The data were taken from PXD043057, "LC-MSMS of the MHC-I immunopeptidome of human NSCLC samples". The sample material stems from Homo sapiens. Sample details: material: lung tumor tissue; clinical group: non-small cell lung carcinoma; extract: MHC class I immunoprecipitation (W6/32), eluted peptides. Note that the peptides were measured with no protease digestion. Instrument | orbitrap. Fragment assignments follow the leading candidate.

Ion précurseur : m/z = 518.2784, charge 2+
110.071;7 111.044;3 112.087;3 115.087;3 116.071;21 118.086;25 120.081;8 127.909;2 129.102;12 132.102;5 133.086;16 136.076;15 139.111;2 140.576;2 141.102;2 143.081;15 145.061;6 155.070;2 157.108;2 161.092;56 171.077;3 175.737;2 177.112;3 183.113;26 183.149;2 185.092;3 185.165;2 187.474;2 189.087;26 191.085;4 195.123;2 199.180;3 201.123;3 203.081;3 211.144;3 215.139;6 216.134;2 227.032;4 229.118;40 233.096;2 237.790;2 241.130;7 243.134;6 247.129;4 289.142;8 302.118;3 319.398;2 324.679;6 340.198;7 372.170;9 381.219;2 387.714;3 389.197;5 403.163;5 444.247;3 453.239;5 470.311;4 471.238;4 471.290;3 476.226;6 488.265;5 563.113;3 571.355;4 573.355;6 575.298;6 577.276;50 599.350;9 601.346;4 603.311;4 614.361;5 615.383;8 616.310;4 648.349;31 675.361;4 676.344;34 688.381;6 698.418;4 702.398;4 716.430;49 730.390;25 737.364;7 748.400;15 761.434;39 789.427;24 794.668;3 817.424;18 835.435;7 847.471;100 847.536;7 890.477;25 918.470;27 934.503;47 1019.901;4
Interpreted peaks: 118.086 y1 +V; 247.129 y2 +E; 615.383 y5 +RVI; 716.430 y6 +T; 847.471 y7 +M; 934.503 y8 +S; 189.087 b2 +TS; 577.276 b5 +MTR; 289.142 b5++; 676.344 b6 +V; 789.427 b7 +I; 918.470 b8 +E; 229.118 y2-H2O; 698.418 y6-H2O; 171.077 b2-H2O; 302.118 b3-H2O; 403.163 b4-H2O; 161.092 a2; 648.349 a6; 761.434 a7; 890.477 a8; 215.139 int. IE-CO; 233.096 int. MT; 243.134 int. IE; 389.197 int. MTR; 470.311 int. TRVI; 476.226 int. SMTR; 488.265 int. MTRV; 112.087 Imm-R-NH3
Possible peptides: {"TSMTRVIEV": "secure, 99%"}
Molecular formula: C43H78N12O15S
Calculated monoisotopic mass: 1034.5430 Da
Precursor mass error: -0.8 ppm
Matched intensity: 63%
Bonds covered: 8 of 8
From protein: Dolichyl-diphosphooligosaccharide--protein glycosyltransferase subunit 1 (RPN1, P04843)
Protein positions: 228-236
Neutral mass: 1034.542 Da